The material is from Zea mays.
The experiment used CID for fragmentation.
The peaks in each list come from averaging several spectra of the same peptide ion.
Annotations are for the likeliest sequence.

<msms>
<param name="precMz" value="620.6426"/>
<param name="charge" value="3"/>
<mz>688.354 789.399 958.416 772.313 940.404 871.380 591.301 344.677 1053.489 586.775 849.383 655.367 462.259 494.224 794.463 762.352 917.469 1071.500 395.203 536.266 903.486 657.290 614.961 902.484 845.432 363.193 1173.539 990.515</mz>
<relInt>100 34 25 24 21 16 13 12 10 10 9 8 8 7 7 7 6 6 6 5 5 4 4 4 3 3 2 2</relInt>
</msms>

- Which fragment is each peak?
  363.193 -> y3, 462.259 -> y4, 591.301 -> y5, 688.354 -> y6, 344.677 -> y6++, 789.399 -> y7, 395.203 -> y7++, 902.484 -> y8, 494.224 -> b4, 657.290 -> b5, 772.313 -> b6, 871.380 -> b7, 958.416 -> b8, 1071.500 -> b9, 586.775 -> b10++, 940.404 -> b8-H2O, 1053.489 -> b9-H2O, 614.961 -> parent-NH3+++, 903.486 -> y8 13C

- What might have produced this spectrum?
  * DLHQYDVSITPEVTSR	99%

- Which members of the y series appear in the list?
  y3, y4, y5, y6, y7 and y8.

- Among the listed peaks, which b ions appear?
  b4, b5, b6, b7, b8, b9 and b10.

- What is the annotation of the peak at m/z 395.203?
  Ion y7++ is the peak at m/z 395.203: the last 7 residues (TPEVTSR), charge 2+.